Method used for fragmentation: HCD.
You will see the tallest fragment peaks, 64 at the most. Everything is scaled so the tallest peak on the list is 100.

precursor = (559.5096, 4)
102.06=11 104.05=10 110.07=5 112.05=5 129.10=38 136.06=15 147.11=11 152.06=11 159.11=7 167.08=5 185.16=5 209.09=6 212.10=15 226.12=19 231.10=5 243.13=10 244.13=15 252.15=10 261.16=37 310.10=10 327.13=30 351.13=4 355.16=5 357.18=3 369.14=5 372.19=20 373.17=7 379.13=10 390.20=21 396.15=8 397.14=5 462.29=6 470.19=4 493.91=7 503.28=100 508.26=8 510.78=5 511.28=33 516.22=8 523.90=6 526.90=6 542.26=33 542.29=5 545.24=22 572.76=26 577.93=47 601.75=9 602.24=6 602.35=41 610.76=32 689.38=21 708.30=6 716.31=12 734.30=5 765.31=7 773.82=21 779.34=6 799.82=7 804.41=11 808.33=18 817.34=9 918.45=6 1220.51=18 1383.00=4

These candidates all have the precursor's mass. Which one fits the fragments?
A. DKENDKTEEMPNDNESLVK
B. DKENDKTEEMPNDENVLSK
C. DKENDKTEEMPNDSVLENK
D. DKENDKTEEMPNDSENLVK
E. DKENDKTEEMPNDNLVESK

C
Matched b and y ions: 14 for A, 14 for B, 20 for C, 16 for D and 14 for E.

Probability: 99%
Ions assigned:
503.28 y4
602.35 y5
129.10 y1-18
261.16 y2
610.76 b10^2+
327.13 PND internal
545.24 b9^2+
390.20 y3
689.38 y6
773.82 b13^2+
372.19 y3-18
226.12 b2-18
1220.51 b10
808.33 b14-18^2+
212.10 PN internal
244.13 b2
716.31 b12^2+
804.41 y7
102.06 E immonium
147.11 y1
252.15 y4^2+
243.13 LE internal
104.05 M immonium
601.75 b10-18^2+
817.34 b14^2+
508.26 y9^2+
516.22 b13^3+
373.17 b3
765.31 b13-17^2+
918.45 y8
602.24 b5
355.16 b3-18
231.10 TE internal
470.19 b4-17
357.18 LEN internal